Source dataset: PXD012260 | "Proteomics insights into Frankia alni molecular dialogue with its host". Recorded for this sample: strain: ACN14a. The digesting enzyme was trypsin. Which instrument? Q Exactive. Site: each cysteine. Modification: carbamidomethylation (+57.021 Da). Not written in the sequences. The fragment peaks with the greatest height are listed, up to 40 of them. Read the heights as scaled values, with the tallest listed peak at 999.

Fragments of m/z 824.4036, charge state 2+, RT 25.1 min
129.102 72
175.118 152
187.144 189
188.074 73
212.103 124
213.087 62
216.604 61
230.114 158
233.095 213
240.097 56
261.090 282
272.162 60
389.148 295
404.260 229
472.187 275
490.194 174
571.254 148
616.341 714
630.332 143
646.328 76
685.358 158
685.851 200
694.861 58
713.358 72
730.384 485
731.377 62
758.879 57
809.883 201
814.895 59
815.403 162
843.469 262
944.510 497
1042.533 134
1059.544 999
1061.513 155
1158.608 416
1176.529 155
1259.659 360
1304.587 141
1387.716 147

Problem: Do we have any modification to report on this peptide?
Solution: No, nothing to report.

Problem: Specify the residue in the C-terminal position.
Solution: It is lysine (K).

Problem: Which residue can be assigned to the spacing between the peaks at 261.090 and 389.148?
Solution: Taking the difference yields 128.058, in agreement with glutamine (Q), residue mass 128.059.

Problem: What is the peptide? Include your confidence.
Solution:
1. MEQTVDTLNPDRTK (prob. 99%)

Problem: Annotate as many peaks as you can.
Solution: 129.102 y1-H2O; 212.103 int(NP); 213.087 int(PD); 230.114 int(QT); 233.095 a2; 261.090 b2; 389.148 b3; 404.260 y3; 472.187 b4-H2O; 490.194 b4; 571.254 b5-H2O; 616.341 y5; 630.332 y11^2+; 685.358 y12-H2O^2+; 685.851 y12-NH3^2+; 713.358 y6-NH3; 730.384 y6; 758.879 y13^2+; 815.403 parent-H2O^2+; 843.469 y7; 944.510 y8; 1059.544 y9; 1158.608 y10; 1259.659 y11; 1387.716 y12

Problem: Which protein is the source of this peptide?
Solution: Polyribonucleotide nucleotidyltransferase (pnp, Q0RDT1), residues 385 to 398.